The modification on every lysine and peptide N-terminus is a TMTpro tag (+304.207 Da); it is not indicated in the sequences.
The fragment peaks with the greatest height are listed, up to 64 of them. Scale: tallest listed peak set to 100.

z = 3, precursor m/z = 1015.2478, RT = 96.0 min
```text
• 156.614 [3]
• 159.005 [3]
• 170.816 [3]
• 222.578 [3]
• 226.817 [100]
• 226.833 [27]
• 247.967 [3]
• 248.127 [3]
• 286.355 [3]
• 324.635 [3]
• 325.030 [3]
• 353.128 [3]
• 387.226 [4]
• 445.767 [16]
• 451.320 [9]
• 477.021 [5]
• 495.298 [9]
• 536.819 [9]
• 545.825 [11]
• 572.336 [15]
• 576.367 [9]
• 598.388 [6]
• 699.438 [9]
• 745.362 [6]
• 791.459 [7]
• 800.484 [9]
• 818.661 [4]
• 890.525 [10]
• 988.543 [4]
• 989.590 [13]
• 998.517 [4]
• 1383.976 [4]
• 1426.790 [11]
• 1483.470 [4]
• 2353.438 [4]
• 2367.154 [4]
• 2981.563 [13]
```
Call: SAISQVVTAETLLPIDLGMTTFK
P(correct): 90%
Could also be: none
PTMs: only the fixed ones
Calculated monoisotopic mass: 3042.7172 Da
Neutral mass: 3042.722 Da
Labelled peaks:
ion	m/z
y(1) +K	451.320
y(2) +F	598.388
y(3) +T	699.438
y(4) +T	800.484
y(6) +GM	988.543
y(10)	1426.790
b(3) +SAI	576.367
b(5) +SQ	791.459
b(6) +V	890.525
b(7) +V	989.590

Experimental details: Sample organism: Bdellovibrio bacteriovorus HD100. Experimental condition: strain: HD100 and K-12 MG1655; material: cell pellet; genotype: wild type; medium: Ca/HEPES buffer. Proteins were subjected to digestion with trypsin. Mass spectrometer used: Orbitrap Fusion Lumos.